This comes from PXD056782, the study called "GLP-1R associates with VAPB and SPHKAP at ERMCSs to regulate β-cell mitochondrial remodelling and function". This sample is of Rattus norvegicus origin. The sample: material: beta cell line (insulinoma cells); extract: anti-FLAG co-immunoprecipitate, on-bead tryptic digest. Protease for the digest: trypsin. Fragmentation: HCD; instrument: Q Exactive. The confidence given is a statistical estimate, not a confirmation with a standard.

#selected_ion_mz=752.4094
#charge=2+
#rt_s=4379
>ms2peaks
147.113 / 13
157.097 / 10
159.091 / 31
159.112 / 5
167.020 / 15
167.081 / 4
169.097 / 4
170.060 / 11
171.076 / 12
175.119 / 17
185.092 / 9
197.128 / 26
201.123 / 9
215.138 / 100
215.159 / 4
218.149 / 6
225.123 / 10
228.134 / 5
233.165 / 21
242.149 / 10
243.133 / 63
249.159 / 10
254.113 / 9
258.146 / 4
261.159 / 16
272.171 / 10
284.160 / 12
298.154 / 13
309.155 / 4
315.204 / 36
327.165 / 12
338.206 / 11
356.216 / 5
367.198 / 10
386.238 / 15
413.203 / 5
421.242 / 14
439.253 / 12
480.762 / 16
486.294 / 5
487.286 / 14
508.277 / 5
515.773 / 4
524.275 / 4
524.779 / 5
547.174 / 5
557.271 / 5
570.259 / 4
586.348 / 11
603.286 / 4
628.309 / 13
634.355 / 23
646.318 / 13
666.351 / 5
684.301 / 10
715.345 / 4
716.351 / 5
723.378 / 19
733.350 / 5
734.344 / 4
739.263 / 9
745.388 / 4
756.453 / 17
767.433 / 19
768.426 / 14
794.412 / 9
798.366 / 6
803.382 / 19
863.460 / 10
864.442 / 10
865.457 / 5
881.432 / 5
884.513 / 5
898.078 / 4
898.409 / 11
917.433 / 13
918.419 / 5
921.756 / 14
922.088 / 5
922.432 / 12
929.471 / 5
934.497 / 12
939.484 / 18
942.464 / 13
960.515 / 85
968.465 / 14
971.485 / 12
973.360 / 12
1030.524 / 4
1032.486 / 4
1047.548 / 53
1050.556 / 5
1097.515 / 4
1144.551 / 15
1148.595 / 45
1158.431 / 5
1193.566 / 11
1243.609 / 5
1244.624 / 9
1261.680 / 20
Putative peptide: EILTSPTQFTAPAK
Estimated confidence: near certain
Runners-up: none
Chemical formula: C68H110N16O22
Precursor error: +4.1 ppm
Explained intensity: 47%
Protein's organism: Rattus norvegicus
Measured neutral mass: 1502.804 Da
Residues the ladder does not order: E1-I2, T7-Q8
Ion assignments: 215.138 is a2+ | 960.515 is y9+ | 243.133 is b2+ | 1047.548 is y10+ | 1148.595 is y11+ | 315.204 is y3+ | 634.355 is y6+ | 1261.680 is y12+ | 480.762 is y9++ | 386.238 is y4+ | 487.286 is y5+ | 147.113 is y1+ | 646.318 is internal PTQFTA | 439.253 is b4-H2O+ | 327.165 is internal PTQ | 338.206 is b3-H2O+ | 157.097 is internal SP-CO | 225.123 is b2-H2O+ | 863.460 is y8+ | 201.123 is y2-NH3+ | 185.092 is internal SP | 218.149 is y2+ | 356.216 is b3+ | 524.779 is y10++ iso1 | 167.081 is internal SP-H2O | 745.388 is y7-NH3+ | 309.155 is internal PTQ-H2O | 169.097 is internal AP | 524.275 is y10++ | 1030.524 is y10-NH3+